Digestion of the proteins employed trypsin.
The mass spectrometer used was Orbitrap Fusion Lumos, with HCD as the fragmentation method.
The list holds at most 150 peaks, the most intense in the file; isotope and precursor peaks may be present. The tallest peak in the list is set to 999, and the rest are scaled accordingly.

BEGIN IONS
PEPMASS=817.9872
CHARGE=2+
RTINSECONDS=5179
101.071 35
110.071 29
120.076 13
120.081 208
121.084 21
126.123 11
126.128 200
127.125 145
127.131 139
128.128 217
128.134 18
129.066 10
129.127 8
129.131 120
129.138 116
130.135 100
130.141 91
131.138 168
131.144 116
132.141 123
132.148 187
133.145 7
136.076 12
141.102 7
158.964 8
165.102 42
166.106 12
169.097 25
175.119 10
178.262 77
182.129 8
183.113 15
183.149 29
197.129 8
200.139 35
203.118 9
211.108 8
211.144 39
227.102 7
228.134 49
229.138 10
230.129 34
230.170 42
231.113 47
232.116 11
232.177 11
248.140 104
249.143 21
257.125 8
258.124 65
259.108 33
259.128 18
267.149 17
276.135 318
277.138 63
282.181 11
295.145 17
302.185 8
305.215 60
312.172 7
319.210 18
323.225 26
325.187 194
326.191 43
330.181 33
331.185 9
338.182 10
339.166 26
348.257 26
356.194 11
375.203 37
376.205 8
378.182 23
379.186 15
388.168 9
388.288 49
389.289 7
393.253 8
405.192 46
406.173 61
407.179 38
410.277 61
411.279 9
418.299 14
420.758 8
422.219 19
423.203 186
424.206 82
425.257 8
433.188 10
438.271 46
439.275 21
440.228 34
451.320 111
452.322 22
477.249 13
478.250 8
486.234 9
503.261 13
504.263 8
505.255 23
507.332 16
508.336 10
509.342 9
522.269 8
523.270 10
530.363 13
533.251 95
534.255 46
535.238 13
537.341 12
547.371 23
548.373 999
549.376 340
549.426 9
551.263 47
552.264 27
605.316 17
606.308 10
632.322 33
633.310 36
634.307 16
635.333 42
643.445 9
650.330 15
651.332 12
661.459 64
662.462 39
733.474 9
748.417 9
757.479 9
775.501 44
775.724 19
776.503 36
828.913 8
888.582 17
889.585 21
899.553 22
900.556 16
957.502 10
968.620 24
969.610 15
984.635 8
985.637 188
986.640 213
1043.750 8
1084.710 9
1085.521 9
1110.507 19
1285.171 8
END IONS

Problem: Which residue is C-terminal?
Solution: The residue is lysine (K).

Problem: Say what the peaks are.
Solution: 451.32 is y1; 548.37 is y2; 661.46 is y3; 775.50 is y4; 888.58 is y5; 985.64 is y6; 1084.71 is y7; 276.14 is b2; 423.20 is b3; 551.26 is b4; 650.33 is b5; 530.36 is y2-H2O; 643.45 is y3-H2O; 968.62 is y6-NH3; 258.12 is b2-H2O; 259.11 is b2-NH3; 405.19 is b3-H2O; 406.17 is b3-NH3; 533.25 is b4-H2O; 632.32 is b5-H2O; 633.31 is b5-NH3; 101.07 is a1; 248.14 is a2; 523.27 is a4; 183.15 is int(PL-CO); 197.13 is int(VP); 200.14 is int(QV-CO); 211.14 is int(PL); 228.13 is int(QV); 267.15 is int(FF-CO); 295.15 is int(FF); 325.19 is int(QVP); 375.20 is int(FQV); 438.27 is int(QVPL); 522.27 is int(FFQV); 120.08 is immonium F; 305.22 is cleaved tag; 126.12 is reporter ion; 126.13 is reporter ion; 127.13 is reporter ion; 127.13 is reporter ion; 128.13 is reporter ion; 128.13 is reporter ion; 129.13 is reporter ion; 129.13 is reporter ion; 129.14 is reporter ion; 130.14 is reporter ion; 130.14 is reporter ion; 131.14 is reporter ion; 131.14 is reporter ion; 132.14 is reporter ion; 132.15 is reporter ion; 133.15 is reporter ion; 121.08 is immonium F iso1; 229.14 is int(QV) iso1; 249.14 is a2 iso1; 259.13 is b2-H2O iso1; 277.14 is b2 iso1; 326.19 is int(QVP) iso1; 376.21 is int(FQV) iso1; 424.21 is b3 iso1; 439.28 is int(QVPL) iso1; 452.32 is y1 iso1; 534.26 is b4-H2O iso1; 549.38 is y2 iso1; 552.26 is b4 iso1; 651.33 is b5 iso1; 662.46 is y3 iso1; 776.50 is y4 iso1; 986.64 is y6 iso1

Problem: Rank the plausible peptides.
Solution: QFFQVPLNIPK(tmtpro), very strong

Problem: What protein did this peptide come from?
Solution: Glutathione S-transferase kappa 1 (Gstk1, Q9DCM2), residues 75 to 85.

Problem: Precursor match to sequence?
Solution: Computed m/z 817.9831, giving +5.0 ppm error.

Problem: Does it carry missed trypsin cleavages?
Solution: None were missed.